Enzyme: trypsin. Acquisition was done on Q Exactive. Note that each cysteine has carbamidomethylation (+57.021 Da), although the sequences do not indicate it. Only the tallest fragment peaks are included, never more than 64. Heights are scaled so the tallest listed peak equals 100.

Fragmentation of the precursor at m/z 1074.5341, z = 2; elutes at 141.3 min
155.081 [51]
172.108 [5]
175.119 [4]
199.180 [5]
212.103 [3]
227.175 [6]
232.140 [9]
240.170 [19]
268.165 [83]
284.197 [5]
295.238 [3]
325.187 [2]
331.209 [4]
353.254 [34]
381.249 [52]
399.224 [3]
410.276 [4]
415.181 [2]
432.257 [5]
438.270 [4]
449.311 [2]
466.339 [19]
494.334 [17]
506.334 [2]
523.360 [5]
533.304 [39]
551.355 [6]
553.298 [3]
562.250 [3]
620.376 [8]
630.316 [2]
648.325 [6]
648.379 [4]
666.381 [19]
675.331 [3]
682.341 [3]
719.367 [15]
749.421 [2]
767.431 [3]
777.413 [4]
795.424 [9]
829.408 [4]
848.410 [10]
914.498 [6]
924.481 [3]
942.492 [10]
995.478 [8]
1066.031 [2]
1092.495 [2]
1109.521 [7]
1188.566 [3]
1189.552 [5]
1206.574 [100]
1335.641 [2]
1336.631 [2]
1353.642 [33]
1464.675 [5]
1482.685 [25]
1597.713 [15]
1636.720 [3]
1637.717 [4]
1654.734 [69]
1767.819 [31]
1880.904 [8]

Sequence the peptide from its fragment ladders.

The neutral mass calculated from the precursor m/z 1074.5341 and charge 2+ is 2147.054 Da.

y ladder from the C-terminus, baseline water + proton = 19.018:
y1 175.119: +156.101 = R
y2 232.140: +57.021 = G
y3 331.209: +99.069 = V
y4 432.257: +101.048 = T
y5 533.304: +101.047 = T
y6 648.325: +115.021 = D
y7 719.367: +71.042 = A
y8 848.410: +129.043 = E
y9 995.478: +147.068 = F
y10 1109.521: +114.043 = N
y11 1206.574: +97.053 = P
y12 1353.642: +147.068 = F
y13 1482.685: +129.043 = E
y14 1597.713: +115.028 = D
y15 1654.734: +57.021 = G
y16 1767.819: +113.085 = L/I
y17 1880.904: +113.085 = L/I
Remainder from the last y ion to MH+: 267.16 = residues not identified by this step

Stepping through the b ions from the N-terminus, beginning from a proton (1.007):
b2 155.081: +154.074 = a gap (could be G + P, in either order)
b3 268.165: +113.084 = L/I
b4 381.249: +113.084 = L/I
b5 494.334: +113.085 = L/I
b6 551.355: +57.021 = G
b7 666.381: +115.026 = D
b8 795.424: +129.043 = E
b9 942.492: +147.068 = F

These steps get as far as {154.074}LLLGDEFPNFEADTTVGR, leaving the gaps open. I and L are not distinguished.

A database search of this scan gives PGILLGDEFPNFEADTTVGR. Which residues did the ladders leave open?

154.074: PG, 154.074 by calculation
Total: 2147.053 Da calculated, 2147.054 Da from the precursor.

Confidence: 99%
Matched peaks:
1206.57 → y11
268.17 → b3
1654.73 → y15
381.25 → b4
155.08 → b2
533.30 → y5
353.25 → a4
1353.64 → y12
1767.82 → y16
1482.69 → y13
666.38 → b7
240.17 → a3
466.34 → a5
494.33 → b5
1597.71 → y14
719.37 → y7
848.41 → y8
942.49 → b9
232.14 → y2
795.42 → b8
995.48 → y9
1880.90 → y17
1109.52 → y10
551.36 → b6
914.50 → a9
227.18 → internal IL
648.33 → y6
432.26 → y4
284.20 → internal GIL
1464.68 → y13-H2O
1189.55 → y11-NH3
199.18 → internal IL-CO
523.36 → a6
1637.72 → y15-NH3
175.12 → y1
331.21 → y3
777.41 → b8-H2O
212.10 → internal PN
1188.57 → y11-H2O
1636.72 → y15-H2O
399.22 → internal LLGD
767.43 → a8
924.48 → b9-H2O
415.18 → internal LGDE
630.32 → y6-H2O
1092.50 → y10-NH3
1335.64 → y12-H2O